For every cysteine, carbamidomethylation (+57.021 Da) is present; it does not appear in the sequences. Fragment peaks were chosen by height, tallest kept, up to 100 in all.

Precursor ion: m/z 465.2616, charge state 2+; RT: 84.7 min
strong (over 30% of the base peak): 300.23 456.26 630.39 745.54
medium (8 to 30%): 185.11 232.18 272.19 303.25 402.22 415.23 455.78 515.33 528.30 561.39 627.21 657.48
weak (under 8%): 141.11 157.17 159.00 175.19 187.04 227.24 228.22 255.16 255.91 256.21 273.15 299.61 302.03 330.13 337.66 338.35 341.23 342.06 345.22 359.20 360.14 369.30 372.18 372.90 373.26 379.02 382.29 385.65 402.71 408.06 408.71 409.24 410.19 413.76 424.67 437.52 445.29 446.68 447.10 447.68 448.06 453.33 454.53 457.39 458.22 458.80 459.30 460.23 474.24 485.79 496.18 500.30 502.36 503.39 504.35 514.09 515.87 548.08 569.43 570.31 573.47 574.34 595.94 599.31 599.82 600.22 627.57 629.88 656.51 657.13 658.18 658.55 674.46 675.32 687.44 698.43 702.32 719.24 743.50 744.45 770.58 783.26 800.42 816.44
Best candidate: LWDLVAGR
Certainty: 0.99
Alternative assignments: none
Calculated monoisotopic mass: 928.5131 Da | Precursor error: -4.7 ppm | Matched intensity: 50% | Backbone bonds with an ion: 6 of 7 | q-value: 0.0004 | Taxon: Prymnesium parvum
Assigned peaks:
232.18 y2
303.25 y3
402.22 y4
515.33 y5
630.39 y6
816.44 y7
300.23 b2
415.23 b3
528.30 b4
698.43 b6
157.17 y1-H2O
272.19 a2
456.26 parent-H2O^2

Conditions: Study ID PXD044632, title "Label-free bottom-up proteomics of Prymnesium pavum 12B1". In terms of species, the sample is from Prymnesium parvum. Peptides were generated by digestion with trypsin. Setup: Orbitrap Fusion, CID. Expect fragment mass errors of up to 0.5 m/z.